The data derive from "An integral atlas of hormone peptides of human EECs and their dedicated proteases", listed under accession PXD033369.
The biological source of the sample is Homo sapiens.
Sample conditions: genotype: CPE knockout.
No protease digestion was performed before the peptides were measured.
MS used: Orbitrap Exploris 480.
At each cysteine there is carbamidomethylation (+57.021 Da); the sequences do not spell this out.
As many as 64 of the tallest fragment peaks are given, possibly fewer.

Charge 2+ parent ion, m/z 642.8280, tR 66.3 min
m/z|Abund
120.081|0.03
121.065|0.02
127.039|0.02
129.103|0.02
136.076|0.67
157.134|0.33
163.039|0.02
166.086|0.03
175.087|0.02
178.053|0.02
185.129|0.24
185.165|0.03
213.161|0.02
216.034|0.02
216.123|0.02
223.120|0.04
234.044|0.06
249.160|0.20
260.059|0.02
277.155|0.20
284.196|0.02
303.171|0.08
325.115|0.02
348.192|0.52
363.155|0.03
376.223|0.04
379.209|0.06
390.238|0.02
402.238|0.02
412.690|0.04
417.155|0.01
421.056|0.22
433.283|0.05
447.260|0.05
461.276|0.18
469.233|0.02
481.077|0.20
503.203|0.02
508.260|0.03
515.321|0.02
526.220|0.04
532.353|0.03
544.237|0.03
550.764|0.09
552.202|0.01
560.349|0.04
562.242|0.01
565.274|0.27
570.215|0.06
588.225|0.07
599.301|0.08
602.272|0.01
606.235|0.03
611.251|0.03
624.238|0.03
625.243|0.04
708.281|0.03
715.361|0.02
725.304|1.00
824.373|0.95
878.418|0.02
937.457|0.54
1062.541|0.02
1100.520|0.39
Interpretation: ALYLVCGERGF
Assignment confidence: 99%
Alternative assignments: nothing close
Calculated mass: 1283.6332 Da | Mass error: +6.4 ppm | Explained intensity: 81% | Backbone bonds with an ion: 8 of 10 | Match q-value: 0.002 | Precursor neutral mass: 1283.641 Da
Explained peaks: 166.086: y1; 379.209: y3; 565.274: y5; 725.304: y6; 363.155: y6++; 824.373: y7; 412.690: y7++; 937.457: y8; 469.233: y8++; 1100.520: y9; 550.764: y9++; 185.129: b2; 348.192: b3; 461.276: b4; 560.349: b5; 1062.541: b9; 708.281: y6-NH3; 157.134: a2; 433.283: a4; 532.353: a5; 185.165: internal LV-CO; 213.161: internal LV; 249.160: internal LY-CO; 277.155: internal LY; 376.223: internal YLV; 390.238: internal LYL; 503.203: internal CGER; 120.081: immonium F; 136.076: immonium Y